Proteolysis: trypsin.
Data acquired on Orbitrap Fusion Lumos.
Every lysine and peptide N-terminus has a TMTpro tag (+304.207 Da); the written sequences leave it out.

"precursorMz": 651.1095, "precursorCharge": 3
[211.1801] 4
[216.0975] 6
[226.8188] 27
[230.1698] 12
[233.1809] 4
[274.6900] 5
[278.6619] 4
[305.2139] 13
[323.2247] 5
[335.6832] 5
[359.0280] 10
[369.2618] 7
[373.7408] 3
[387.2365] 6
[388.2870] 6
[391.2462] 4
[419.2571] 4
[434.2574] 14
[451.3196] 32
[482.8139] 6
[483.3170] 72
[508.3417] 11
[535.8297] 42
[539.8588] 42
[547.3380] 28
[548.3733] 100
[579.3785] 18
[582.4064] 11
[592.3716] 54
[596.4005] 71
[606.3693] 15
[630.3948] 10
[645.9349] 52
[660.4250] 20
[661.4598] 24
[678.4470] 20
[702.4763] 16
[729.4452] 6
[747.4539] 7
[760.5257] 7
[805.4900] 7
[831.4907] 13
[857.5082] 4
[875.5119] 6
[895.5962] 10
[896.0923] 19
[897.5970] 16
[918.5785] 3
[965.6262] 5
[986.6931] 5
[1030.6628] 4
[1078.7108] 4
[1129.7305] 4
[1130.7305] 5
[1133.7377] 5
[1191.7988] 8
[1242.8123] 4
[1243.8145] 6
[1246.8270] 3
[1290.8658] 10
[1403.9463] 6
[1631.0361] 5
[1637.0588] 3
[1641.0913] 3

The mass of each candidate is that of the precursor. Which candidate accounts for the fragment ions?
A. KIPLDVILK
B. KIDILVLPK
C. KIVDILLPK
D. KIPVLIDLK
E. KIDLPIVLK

Choose B, KIDILVLPK.

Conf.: 99%
Peak identities:
274.6900: y2++
305.2139: tag ion
369.2618: b1++
451.3196: y1
483.3170: b3++
539.8588: b4++
548.3733: y2
596.4005: b5++
645.9349: b6++
661.4598: y3
702.4763: b7++
760.5257: y4
965.6262: b3
986.6931: y6
1078.7108: b4
1191.7988: b5
1290.8658: b6
1403.9463: b7